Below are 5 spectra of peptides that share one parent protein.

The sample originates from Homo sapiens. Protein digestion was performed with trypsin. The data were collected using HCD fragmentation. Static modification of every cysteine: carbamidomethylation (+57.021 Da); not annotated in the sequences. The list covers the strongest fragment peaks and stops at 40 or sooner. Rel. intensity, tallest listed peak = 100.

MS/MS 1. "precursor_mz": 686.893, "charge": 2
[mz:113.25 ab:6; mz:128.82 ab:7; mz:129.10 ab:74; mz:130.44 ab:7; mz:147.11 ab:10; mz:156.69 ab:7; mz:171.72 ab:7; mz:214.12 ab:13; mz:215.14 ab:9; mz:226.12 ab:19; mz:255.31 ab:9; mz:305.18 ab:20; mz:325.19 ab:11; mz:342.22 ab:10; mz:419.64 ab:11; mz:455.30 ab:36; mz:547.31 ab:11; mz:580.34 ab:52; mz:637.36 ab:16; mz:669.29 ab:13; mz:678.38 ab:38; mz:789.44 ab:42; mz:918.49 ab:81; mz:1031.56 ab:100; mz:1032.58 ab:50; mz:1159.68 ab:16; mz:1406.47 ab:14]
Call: VNKLELELESAK
Chance of being right: 0.99
Marked peaks: 129.10 (y1-H2O), 147.11 (y1), 214.12 (b2), 305.18 (y3), 325.19 (b3-NH3), 342.22 (b3), 455.30 (b4), 547.31 (y5), 580.34 (y10++), 637.36 (y11++), 678.38 (p-NH3++), 789.44 (y7), 918.49 (y8), 1159.68 (y10)

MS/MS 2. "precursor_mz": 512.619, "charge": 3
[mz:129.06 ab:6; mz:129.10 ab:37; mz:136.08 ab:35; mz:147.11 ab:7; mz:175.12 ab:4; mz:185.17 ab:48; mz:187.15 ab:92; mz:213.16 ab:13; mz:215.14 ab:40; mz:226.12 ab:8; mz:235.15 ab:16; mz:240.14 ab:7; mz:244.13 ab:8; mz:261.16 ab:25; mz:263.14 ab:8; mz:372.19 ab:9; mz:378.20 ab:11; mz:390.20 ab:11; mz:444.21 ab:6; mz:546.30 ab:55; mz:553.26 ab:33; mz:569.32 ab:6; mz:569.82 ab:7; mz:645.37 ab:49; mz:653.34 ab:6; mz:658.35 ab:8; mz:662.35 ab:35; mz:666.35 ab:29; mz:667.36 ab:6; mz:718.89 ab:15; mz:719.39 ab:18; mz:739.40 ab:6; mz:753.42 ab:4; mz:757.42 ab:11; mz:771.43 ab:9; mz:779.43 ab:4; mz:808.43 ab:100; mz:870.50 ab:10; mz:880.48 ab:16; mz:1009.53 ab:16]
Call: VLGEKETLLYENK
Chance of being right: 0.99
Marked peaks: 129.10 (y1-H2O), 136.08 (immonium Y), 147.11 (y1), 185.17 (a2), 187.15 (internal-TL-CO), 213.16 (b2), 215.14 (internal-TL), 244.13 (y2-NH3), 261.16 (y2), 372.19 (y3-H2O), 390.20 (y3), 444.21 (internal-GEKE), 553.26 (y4), 569.32 (y9++), 569.82 (y9++ M+1), 653.34 (y11-H2O++), 662.35 (y11++), 666.35 (y5), 718.89 (y12++), 719.39 (y12++ M+1), 739.40 (b7-H2O), 757.42 (b7), 779.43 (y6), 870.50 (b8), 880.48 (y7), 1009.53 (y8)

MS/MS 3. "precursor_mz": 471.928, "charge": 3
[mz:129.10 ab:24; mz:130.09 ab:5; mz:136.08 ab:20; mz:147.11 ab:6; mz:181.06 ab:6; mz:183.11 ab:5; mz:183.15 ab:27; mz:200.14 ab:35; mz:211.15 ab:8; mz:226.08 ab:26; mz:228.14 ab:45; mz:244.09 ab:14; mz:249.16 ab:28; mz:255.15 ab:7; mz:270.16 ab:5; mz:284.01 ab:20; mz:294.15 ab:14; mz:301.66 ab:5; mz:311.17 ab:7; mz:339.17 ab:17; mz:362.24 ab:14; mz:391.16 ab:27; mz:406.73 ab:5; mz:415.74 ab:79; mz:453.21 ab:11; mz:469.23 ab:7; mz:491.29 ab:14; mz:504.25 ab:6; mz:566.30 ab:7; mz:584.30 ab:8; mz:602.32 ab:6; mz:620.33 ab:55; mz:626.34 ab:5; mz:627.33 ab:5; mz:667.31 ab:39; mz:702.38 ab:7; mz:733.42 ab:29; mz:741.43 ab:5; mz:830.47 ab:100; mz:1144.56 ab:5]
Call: ENLNIPIEESKK
Chance of being right: 0.99
Marked peaks: 129.10 (y1-H2O), 130.09 (y1-NH3), 147.11 (y1), 183.15 (internal-IP-CO), 200.14 (internal-NL-CO), 211.15 (internal-IP), 226.08 (b2-H2O), 228.14 (internal-NL), 244.09 (b2), 301.66 (y5-H2O++), 339.17 (b3-H2O), 362.24 (y3), 406.73 (y7-H2O++), 415.74 (y7++), 453.21 (b4-H2O), 469.23 (internal-PIEE), 491.29 (y4), 566.30 (b5-H2O), 584.30 (b5), 602.32 (y5-H2O), 620.33 (y5), 733.42 (y6), 830.47 (y7)

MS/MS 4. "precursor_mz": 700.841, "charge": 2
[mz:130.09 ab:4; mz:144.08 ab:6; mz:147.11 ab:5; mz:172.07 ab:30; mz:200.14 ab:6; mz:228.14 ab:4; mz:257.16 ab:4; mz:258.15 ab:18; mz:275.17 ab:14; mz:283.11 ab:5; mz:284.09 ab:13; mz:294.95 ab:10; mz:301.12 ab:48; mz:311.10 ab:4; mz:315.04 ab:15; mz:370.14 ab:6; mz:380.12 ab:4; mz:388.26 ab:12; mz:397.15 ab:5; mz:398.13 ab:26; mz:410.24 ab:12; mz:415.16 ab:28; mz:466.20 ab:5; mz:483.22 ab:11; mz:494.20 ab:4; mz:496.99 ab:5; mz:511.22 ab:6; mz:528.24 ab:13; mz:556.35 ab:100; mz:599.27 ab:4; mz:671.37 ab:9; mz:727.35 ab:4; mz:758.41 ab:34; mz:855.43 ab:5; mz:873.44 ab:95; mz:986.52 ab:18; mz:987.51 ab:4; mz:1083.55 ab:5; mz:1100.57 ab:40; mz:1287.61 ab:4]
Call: NGENIDSDPALQK
Chance of being right: 0.99
Marked peaks: 130.09 (y1-NH3), 144.08 (a2), 147.11 (y1), 172.07 (b2), 200.14 (internal-NI-CO), 228.14 (internal-NI), 257.16 (y2-H2O), 258.15 (y2-NH3), 275.17 (y2), 283.11 (b3-H2O), 284.09 (b3-NH3), 301.12 (b3), 388.26 (y3), 397.15 (b4-H2O), 398.13 (b4-NH3), 410.24 (internal-PALQ), 415.16 (b4), 511.22 (b5-NH3), 528.24 (b5), 556.35 (y5), 671.37 (y6), 758.41 (y7), 855.43 (y8-H2O), 873.44 (y8), 986.52 (y9), 1100.57 (y10)

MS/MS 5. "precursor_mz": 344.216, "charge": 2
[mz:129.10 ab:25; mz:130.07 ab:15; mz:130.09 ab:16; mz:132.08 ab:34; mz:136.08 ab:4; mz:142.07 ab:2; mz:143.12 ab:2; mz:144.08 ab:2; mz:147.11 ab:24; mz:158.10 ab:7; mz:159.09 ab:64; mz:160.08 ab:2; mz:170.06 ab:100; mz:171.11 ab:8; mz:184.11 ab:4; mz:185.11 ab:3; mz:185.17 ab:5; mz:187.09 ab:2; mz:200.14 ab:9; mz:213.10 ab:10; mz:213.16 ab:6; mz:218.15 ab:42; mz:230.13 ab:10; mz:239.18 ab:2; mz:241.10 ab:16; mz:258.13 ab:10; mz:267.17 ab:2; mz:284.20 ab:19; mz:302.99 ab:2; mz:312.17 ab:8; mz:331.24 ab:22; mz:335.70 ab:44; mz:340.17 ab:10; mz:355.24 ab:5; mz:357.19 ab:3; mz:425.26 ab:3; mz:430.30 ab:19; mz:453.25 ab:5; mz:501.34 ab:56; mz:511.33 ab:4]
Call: WAVIAK
Chance of being right: 0.99
Marked peaks: 129.10 (y1-H2O), 130.09 (y1-NH3), 143.12 (internal-AV-CO), 147.11 (y1), 159.09 (immonium W), 171.11 (internal-AV), 185.17 (internal-VI-CO), 200.14 (y2-H2O), 213.16 (internal-VI), 218.15 (y2), 230.13 (a2), 258.13 (b2), 284.20 (internal-AVI), 331.24 (y3), 335.70 (p-NH3++), 355.24 (internal-AVIA), 357.19 (b3), 430.30 (y4), 501.34 (y5)

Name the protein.
Synaptonemal complex protein 1 (SYCP1, Q15431).

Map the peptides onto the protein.
NGENIDSDPALQK (58-70), VLGEKETLLYENK (439-451), VNKLELELESAK (643-654), ENLNIPIEESKK (869-880), WAVIAK (956-961).

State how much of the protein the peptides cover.
56 of 976 residues (6%).